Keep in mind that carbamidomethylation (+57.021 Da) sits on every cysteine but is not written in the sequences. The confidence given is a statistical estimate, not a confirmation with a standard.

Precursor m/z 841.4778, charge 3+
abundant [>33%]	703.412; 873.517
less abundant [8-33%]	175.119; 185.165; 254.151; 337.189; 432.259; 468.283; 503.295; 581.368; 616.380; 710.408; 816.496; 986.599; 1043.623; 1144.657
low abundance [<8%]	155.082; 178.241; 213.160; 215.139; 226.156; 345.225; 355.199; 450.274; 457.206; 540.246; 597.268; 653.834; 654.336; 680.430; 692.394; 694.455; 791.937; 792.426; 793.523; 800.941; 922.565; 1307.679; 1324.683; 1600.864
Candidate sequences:
#1 LVPGVTLIEPTSGNTGIGLSLASAVR | good
Mods: none | Formula: C111H192N30O36 | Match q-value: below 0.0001 | Organism: Caenorhabditis elegans
Fragment ions: 873.52 y9, 703.41 y7, 1043.62 y11, 503.30 y5, 581.37 int(PGVTLI), 616.38 y6, 816.50 y8, 468.28 int(PGVTL), 432.26 y4, 254.15 int(VPG), 986.60 y10, 175.12 y1, 185.17 a2, 791.94 y17-H2O^2, 800.94 y17^2, 1600.86 y17, 355.20 int(PGVT), 457.21 int(PTSGN), 793.52 b8, 155.08 int(PG), 792.43 y17-NH3^2, 213.16 b2, 345.23 y3, 922.57 b9, 215.14 int(TL), 680.43 b7

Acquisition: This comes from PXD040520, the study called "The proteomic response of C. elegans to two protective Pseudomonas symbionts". Organism of origin: Caenorhabditis elegans. Experimental condition: material: whole body; genotype: wild type; treatment: Pseudomonas lurida MYb11; time: 12 h post L4 (young adult); medium: peptone-free medium plates. Protease: trypsin. Fragmentation: HCD; instrument: Orbitrap Fusion Lumos.